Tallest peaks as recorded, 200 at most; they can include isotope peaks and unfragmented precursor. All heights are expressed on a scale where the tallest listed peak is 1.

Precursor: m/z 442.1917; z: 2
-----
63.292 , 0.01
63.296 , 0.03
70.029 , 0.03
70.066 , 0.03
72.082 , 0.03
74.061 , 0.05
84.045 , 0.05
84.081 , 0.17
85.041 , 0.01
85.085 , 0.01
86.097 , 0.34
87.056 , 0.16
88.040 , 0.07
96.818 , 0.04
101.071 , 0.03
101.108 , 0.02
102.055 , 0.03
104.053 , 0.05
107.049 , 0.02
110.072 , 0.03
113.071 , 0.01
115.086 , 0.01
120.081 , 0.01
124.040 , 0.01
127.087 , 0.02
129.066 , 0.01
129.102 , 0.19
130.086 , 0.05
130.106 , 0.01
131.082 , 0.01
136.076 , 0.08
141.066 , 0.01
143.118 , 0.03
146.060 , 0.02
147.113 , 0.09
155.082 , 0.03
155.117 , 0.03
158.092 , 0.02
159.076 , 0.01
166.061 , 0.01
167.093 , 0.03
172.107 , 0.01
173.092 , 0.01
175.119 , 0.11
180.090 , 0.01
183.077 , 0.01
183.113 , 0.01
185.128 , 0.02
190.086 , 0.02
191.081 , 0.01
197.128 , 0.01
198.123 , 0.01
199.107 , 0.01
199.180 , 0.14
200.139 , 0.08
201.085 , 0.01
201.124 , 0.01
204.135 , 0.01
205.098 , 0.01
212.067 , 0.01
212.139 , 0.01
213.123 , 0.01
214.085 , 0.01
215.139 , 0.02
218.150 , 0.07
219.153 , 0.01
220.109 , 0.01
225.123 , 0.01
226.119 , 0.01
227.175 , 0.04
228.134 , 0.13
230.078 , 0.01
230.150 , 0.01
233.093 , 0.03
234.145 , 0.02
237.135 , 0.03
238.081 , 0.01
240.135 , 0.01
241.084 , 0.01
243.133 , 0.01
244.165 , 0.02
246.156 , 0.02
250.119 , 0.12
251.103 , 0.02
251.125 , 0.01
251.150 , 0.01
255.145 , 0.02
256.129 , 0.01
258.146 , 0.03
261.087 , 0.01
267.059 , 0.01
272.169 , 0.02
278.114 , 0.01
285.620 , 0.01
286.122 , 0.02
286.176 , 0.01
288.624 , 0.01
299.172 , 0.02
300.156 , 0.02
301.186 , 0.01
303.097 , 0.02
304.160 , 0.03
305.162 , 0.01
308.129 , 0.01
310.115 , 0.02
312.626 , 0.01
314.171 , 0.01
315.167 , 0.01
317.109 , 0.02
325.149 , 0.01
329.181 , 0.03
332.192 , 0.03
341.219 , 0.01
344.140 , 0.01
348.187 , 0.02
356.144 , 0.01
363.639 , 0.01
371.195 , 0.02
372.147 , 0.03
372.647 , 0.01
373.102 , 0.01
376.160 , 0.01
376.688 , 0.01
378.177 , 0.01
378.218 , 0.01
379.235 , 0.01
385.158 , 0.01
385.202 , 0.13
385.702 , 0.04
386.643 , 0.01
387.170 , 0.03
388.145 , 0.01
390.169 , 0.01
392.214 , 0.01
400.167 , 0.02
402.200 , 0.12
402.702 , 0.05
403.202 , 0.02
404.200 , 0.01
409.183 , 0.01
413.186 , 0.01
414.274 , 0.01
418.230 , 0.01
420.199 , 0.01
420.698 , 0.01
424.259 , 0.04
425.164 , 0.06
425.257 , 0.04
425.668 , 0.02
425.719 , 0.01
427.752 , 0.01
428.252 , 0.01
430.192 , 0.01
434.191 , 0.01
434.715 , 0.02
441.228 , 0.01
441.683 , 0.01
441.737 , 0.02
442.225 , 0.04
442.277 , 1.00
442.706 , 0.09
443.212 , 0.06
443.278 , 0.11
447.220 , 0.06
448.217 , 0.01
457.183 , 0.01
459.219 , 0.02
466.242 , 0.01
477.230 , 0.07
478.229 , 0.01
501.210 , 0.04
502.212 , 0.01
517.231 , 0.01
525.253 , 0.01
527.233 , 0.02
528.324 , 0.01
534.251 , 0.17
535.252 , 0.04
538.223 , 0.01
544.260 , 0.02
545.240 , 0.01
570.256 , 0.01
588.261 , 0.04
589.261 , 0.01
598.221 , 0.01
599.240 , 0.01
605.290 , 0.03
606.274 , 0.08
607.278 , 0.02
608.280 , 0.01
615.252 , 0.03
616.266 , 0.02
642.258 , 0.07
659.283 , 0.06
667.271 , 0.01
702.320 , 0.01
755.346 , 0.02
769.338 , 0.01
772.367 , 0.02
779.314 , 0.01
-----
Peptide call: NYEENSK (high, 99%)
PTMs: none | Molecular formula: C36H54N10O16 | Precursor mass error: -3.5 ppm | Intensity explained: 20% | Residues whose order the peaks leave open: none
Peaks accounted for: 147.113 -> y(1); 234.145 -> y(2); 348.187 -> y(3); 477.230 -> y(4); 606.274 -> y(5); 769.338 -> y(6); 278.114 -> b(2); 129.102 -> y(1)-18; 130.086 -> y(1)-17; 459.219 -> y(4)-18; 588.261 -> y(5)-18; 261.087 -> b(2)-17; 87.056 -> a(1); 250.119 -> a(2); 84.045 -> Imm-E-18; 84.081 -> Imm-K-17; 101.108 -> Imm-K; 102.055 -> Imm-E; 136.076 -> Imm-Y; 85.085 -> Imm-K-17 M+1; 130.106 -> y(1)-18 M+1; 251.125 -> a(2) M+1; 478.229 -> y(4) M+1; 589.261 -> y(5)-18 M+1; 607.278 -> y(5) M+1; 608.280 -> y(5) M+2

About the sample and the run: Sample details: organism: Synechococcus; treatment: uninfected. Cleavage enzyme: trypsin. How were the spectra acquired? On Q Exactive, using HCD.